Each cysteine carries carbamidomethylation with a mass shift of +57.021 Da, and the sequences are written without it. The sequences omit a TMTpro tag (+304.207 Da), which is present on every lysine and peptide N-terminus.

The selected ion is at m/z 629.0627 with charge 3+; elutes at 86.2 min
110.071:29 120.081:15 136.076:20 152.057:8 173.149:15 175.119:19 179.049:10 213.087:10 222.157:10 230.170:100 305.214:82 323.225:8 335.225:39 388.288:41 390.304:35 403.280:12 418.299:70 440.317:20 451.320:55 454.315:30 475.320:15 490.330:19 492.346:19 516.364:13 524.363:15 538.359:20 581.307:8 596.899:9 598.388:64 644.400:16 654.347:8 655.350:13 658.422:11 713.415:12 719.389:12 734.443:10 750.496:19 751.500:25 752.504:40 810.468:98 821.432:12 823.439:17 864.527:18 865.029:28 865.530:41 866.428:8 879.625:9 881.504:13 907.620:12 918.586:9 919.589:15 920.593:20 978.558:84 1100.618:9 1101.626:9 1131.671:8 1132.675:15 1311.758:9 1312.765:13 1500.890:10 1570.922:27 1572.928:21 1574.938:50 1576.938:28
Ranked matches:
* IGKPAPDFK, probability 0.99
Modifications: only the fixed ones; Monoisotopic mass: 1884.1655 Da; Precursor error: +0.4 ppm; Cleavages seen: 8 of 8; Stretches of unproven order: none
Fragment ions: y1 451.320 | y2 598.388 | y3 713.415 | y4 810.468 | y5 881.504 | y6 978.558 | y8^2 734.443 | b1 418.299 | b2 475.320 | b3 907.620 | b3^2 454.315 | b5^2 538.359 | b7^2 644.400 | a1 390.304 | a3 879.625 | int(GKPA) 658.422 | imm. F 120.081 | intact tag 305.214

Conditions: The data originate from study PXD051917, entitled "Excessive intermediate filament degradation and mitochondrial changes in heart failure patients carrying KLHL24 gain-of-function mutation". The biological material was derived from Homo sapiens. Protein digestion was performed with trypsin. The instrument in this experiment was Orbitrap Exploris 480; ions were fragmented by HCD.